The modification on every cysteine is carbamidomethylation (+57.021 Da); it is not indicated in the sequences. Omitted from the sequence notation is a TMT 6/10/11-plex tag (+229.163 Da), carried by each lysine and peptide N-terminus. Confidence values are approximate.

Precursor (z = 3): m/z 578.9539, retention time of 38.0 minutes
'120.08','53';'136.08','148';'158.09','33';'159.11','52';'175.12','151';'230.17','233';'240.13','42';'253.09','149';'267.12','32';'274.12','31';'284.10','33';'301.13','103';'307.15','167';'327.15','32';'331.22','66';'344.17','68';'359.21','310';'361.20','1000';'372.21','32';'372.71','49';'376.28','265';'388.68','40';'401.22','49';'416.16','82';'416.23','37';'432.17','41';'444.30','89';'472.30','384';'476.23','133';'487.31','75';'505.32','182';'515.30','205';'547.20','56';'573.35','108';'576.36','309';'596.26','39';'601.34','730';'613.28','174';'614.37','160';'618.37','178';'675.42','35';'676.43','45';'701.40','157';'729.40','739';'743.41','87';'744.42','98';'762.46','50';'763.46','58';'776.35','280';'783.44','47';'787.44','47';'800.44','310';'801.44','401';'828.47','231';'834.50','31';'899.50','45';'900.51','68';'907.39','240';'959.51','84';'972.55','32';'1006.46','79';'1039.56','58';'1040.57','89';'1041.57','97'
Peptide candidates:
* EIEQVMYHDWR	secure
Mods: only the fixed ones | Theoretical neutral mass: 1733.8398 Da | Precursor mass error: +0.0 ppm | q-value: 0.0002 | Stretches of unproven order: none
Interpreted peaks: [(136.08, "Y immonium"), (158.09, "y(1)-NH3"), (175.12, "y(1)"), (230.17, "whole tag"), (253.09, "internal HD"), (301.13, "internal YH"), (307.15, "y(4)²⁺"), (331.22, "a(1)"), (344.17, "y(2)-NH3"), (359.21, "b(1)"), (361.20, "y(2)"), (388.68, "y(5)²⁺"), (416.16, "internal YHD"), (432.17, "internal MYH"), (444.30, "a(2)"), (472.30, "b(2)"), (476.23, "y(3)"), (547.20, "internal MYHD"), (573.35, "a(3)"), (596.26, "y(4)-NH3"), (601.34, "b(3)"), (613.28, "y(4)"), (701.40, "a(4)"), (729.40, "b(4)"), (776.35, "y(5)"), (828.47, "b(5)"), (907.39, "y(6)"), (959.51, "b(6)"), (1006.46, "y(7)")]

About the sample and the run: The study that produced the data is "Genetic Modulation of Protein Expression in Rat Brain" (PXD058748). Sample species: Rattus norvegicus. Recorded for this sample: material: whole brain. Protease used: trypsin. Spectra were acquired by HCD fragmentation; the instrument was Orbitrap Fusion.